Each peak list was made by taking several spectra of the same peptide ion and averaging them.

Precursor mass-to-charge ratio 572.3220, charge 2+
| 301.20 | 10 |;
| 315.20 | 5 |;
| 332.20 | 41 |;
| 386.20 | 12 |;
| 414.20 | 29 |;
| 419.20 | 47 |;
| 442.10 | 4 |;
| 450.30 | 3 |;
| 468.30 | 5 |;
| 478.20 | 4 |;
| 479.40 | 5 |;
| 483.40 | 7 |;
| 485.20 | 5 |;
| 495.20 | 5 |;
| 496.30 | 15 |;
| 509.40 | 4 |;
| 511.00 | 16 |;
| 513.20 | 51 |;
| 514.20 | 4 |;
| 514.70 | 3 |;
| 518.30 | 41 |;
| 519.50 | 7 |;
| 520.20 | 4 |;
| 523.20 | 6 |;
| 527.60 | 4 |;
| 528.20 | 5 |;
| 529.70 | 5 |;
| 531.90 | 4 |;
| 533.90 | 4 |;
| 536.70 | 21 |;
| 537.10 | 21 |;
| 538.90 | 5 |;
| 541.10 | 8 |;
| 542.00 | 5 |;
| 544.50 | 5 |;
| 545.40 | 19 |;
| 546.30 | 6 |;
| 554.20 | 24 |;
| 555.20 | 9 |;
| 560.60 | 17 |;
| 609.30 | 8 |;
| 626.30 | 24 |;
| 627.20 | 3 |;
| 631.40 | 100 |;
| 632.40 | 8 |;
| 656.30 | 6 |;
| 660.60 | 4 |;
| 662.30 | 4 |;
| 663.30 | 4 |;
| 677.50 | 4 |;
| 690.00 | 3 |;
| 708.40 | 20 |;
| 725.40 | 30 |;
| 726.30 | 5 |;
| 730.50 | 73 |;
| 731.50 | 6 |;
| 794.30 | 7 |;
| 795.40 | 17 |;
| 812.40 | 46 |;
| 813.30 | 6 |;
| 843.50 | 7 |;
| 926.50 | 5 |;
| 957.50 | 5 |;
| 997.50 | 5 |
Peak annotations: y3 332.20; y4 419.20; y5 518.30; y6 631.40; y7 730.50; y8 843.50; y9 957.50; b3 301.20; b4 414.20; b5 513.20; b6 626.30; b7 725.40; b8 812.40; b9 926.50; b10 997.50; y3-NH3 315.20; b5-H2O 495.20; b5-NH3 496.30; b6-NH3 609.30; b7-NH3 708.40; b8-NH3 795.40; a4 386.20; b5 M+1 514.20; b6 M+1 627.20; y6 M+1 632.40; b7 M+1 726.30; y7 M+1 731.50; b8 M+1 813.30
Rank 1: DANLVIVSNAK - confident
Theoretical neutral mass: 1142.6295 Da
Cleavages seen: 9 of 10
Order taken from the database: D1-A2

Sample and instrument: Sample: Schizosaccharomyces pombe. The data were collected using CID fragmentation. Fragment masses are of low resolution, good to about 0.5 m/z.